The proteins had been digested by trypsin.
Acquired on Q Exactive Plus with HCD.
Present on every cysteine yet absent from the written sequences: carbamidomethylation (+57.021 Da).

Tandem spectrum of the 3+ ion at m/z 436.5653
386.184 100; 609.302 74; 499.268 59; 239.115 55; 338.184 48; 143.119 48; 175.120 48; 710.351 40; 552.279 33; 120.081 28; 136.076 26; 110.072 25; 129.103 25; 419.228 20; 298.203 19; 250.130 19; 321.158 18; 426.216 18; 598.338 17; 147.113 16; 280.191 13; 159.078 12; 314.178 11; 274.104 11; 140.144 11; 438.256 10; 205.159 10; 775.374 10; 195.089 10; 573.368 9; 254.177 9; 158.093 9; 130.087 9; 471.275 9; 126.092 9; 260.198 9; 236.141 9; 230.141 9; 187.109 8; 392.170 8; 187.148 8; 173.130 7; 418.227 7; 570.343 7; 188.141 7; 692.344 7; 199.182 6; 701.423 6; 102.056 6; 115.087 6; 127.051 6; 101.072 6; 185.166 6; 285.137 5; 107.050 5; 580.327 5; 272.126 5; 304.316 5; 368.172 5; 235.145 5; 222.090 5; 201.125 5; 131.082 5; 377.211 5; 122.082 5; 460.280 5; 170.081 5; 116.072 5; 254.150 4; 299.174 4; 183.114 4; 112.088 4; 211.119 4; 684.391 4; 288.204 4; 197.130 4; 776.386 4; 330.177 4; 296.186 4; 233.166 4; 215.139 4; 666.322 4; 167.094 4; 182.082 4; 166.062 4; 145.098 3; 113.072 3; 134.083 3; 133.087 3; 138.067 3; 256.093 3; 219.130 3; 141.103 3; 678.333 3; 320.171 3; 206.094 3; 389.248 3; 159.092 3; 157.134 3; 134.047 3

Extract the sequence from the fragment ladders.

For the precursor at m/z 436.5653 in charge state 3+, the neutral mass is 1306.674 Da.

y series read C-terminus first; origin at water plus a proton (19.018):
y1 175.120: +156.102 = R
y2 338.184: +163.064 = Y
y4 552.279: +214.095 = a mass that would fit D + V
y5 609.302: +57.023 = G
y6 710.351: +101.049 = T
Beyond the last y ion, up to the whole peptide (MH+): 597.33 = a gap of unknown composition

b ladder, read from the N-terminal end, beginning with a proton (1.007):
b2 239.115: +238.108 = a mass that would fit H + T
b3 386.184: +147.069 = F
b4 499.268: +113.084 = L/I
b5 598.338: +99.070 = V

Together the steps give [238.108 Da]FLVTG[214.095 Da]YR, with each open stretch written as its mass. I and L are not distinguished.

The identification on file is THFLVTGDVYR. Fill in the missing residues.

TH weighs 238.107, for the gap of 238.108.
DV weighs 214.095, for the gap of 214.095.
The peptide's calculated mass is 1306.667 Da.

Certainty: 0.99
Annotation: {"imm(H)": 110.072, "imm(R-NH3)": 112.088, "imm(F)": 120.081, "int. TG-CO": 131.082, "imm(Y)": 136.076, "y1-NH3+": 158.093, "int. TG": 159.078, "int. VT-CO": 173.130, "y1+": 175.120, "int. VT-H2O": 183.114, "int. VT": 201.125, "a2+": 211.119, "y3++": 219.130, "b2+": 239.115, "int. TGD-H2O": 256.093, "int. GDV": 272.126, "int. TGD": 274.104, "int. HF": 285.137, "y2-H2O+": 320.171, "y2-NH3+": 321.158, "y2+": 338.184, "b3-H2O+": 368.172, "b3+": 386.184, "a4+": 471.275, "b4+": 499.268, "y4+": 552.279, "a5+": 570.343, "b5-H2O+": 580.327, "b5+": 598.338, "y5+": 609.302, "y6-H2O+": 692.344, "y6+": 710.351}